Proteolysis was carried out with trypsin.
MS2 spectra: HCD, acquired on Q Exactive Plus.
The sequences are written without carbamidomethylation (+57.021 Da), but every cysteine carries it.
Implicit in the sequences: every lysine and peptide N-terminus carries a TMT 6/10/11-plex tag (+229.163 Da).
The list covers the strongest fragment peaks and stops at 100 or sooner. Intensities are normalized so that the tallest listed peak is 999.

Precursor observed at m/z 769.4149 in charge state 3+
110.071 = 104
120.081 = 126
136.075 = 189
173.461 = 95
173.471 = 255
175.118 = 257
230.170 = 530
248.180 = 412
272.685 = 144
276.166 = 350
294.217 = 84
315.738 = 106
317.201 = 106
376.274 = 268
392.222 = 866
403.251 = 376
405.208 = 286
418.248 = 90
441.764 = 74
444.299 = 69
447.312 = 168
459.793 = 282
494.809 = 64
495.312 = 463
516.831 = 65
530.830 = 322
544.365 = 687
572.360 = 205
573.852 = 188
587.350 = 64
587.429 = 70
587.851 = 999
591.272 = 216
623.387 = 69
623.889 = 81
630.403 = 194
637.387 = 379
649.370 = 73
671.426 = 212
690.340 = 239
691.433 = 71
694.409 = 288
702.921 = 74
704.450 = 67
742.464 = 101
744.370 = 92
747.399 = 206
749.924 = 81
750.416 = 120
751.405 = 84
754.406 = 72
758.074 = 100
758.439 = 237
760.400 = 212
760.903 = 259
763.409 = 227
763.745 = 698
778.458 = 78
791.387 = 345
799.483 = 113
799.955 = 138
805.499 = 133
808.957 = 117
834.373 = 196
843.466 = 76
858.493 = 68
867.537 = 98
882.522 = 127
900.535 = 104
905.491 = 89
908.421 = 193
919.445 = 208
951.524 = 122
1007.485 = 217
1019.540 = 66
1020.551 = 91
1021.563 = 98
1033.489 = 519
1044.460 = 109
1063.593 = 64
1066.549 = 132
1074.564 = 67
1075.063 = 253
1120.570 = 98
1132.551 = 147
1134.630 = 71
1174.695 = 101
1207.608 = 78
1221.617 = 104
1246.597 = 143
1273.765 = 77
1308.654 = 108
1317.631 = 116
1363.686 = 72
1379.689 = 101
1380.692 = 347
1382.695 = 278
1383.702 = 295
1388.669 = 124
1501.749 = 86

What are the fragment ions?
y1: 175.118
cleaved tag: 230.170
y2: 276.166
b1²⁺: 294.217
b2²⁺: 403.251
y3: 405.208
b3²⁺: 459.793
b4²⁺: 495.312
b5²⁺: 530.830
b1: 587.429
b6²⁺: 587.851
y5: 591.272
b7²⁺: 637.387
y6: 690.340
b8²⁺: 694.409
b9-NH3²⁺: 749.924
b9²⁺: 758.439
p-H2O³⁺: 763.409
p-NH3³⁺: 763.745
y7: 791.387
b10-H2O²⁺: 799.955
b2: 805.499
b10²⁺: 808.957
b11²⁺: 858.493
y8: 919.445
b13²⁺: 951.524
y9: 1033.489
y10: 1132.551
b6: 1174.695
y11: 1246.597
b7: 1273.765
y12: 1317.631
y13: 1388.669
y14: 1501.749

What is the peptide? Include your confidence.
KW[Dioxidation]LAANVNQTVADETR, probability 90%

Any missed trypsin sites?
It contains 1, located after K1.

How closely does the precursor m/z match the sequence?
The m/z should be 769.4217 in theory, so the error is -8.8 ppm.